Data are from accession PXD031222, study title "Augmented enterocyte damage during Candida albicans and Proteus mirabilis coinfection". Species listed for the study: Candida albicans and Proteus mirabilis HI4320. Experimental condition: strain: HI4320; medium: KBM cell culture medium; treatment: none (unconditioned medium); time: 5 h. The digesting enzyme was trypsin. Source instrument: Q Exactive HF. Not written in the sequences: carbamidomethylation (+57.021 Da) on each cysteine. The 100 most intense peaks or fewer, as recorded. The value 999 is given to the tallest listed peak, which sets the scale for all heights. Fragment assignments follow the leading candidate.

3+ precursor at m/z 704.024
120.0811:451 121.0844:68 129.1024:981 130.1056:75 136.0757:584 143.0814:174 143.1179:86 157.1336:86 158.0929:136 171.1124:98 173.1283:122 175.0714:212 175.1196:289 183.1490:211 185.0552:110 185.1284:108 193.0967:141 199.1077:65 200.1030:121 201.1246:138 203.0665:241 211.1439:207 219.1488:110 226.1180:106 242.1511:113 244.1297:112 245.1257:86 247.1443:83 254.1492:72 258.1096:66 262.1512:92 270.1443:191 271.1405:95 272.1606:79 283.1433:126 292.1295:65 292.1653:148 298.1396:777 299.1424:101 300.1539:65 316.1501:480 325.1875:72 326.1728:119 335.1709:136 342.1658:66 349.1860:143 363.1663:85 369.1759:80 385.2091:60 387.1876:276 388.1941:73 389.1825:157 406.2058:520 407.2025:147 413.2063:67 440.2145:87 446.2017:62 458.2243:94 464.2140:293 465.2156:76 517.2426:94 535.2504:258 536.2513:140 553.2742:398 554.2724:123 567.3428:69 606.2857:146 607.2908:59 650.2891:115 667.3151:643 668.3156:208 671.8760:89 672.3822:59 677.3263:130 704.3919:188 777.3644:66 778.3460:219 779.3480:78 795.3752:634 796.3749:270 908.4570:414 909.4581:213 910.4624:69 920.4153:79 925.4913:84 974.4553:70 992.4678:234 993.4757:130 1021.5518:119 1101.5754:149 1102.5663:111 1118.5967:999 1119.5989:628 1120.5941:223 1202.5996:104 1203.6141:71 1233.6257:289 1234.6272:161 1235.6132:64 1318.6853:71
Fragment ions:
ion	m/z
imm. F	120.0811
imm. F isotope	121.0844
imm. Y	136.0757
int AA	143.0814
int LA-CO	157.1336
y1-NH3	158.0929
int SL-CO	173.1283
a2	175.0714
y1	175.1196
int PL-CO	183.1490
b2-H2O	185.0552
int LA	185.1284
int AAG	200.1030
int SL	201.1246
b2	203.0665
int PL	211.1439
int LQ	242.1511
int KD	244.1297
y2-NH3	245.1257
int SLA-H2O	254.1492
y2	262.1512
int AAAG	271.1405
int SLA	272.1606
int AGY	292.1295
int YK	292.1653
b3-H2O	298.1396
b3-H2O isotope	299.1424
b3	316.1501
int DPL	326.1728
y3	349.1860
int AAGY	363.1663
b4-H2O	369.1759
b4	387.1876
y4-H2O	388.1941
y4-NH3	389.1825
y4	406.2058
b5-H2O	440.2145
b5	458.2243
int GYKD	464.2140
int GYKD isotope	465.2156
y5	553.2742
y5 isotope	554.2724
y6-NH3	650.2891
y6	667.3151
y6 isotope	668.3156
y7-H2O	777.3644
y7-NH3	778.3460
y7-NH3 isotope	779.3480
y7	795.3752
y7 isotope	796.3749
y8	908.4570
y8 isotope	909.4581
y8 2nd isotope	910.4624
b10-H2O	974.4553
b10	992.4678
b10 isotope	993.4757
y9	1021.5518
y10-NH3	1101.5754
y10	1118.5967
y10 isotope	1119.5989
y10 2nd isotope	1120.5941
b12	1202.5996
y11	1233.6257
y11 isotope	1234.6272
Ranked matches:
1) DSLAAAGYKDPLLQNFGSSR: 0.99
Calculated monoisotopic mass: 2109.0491 Da
Explained intensity: 76%
Backbone bonds with an ion: 15 of 19
Source protein: Protein-export membrane protein SecF (secF, B4EU16)
Residues: 88-107
Organism: Proteus mirabilis
Neutral mass: 2109.050 Da